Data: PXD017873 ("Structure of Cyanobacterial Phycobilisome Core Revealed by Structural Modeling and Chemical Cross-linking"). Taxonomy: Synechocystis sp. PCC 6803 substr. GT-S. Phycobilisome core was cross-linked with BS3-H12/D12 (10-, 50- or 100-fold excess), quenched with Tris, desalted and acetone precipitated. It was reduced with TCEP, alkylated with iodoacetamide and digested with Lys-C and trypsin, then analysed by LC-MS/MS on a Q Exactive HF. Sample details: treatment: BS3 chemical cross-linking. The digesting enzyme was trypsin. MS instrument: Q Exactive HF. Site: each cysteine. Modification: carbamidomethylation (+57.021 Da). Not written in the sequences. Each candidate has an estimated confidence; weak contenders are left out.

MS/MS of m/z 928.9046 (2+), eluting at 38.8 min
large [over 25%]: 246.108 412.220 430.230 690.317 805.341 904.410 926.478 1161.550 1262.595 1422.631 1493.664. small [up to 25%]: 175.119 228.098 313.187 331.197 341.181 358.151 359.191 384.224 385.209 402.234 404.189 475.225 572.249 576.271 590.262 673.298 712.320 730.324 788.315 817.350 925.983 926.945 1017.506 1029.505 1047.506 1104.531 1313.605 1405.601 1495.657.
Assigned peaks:
358.151 b3
Sequence: GHYLNVTAGTCEEM(ox)MK
Estimated confidence: unlikely
Lower-ranked matches: GHYLNVTAGTCEEMM(ox)K [unlikely]
Neutral mass: 1855.795 Da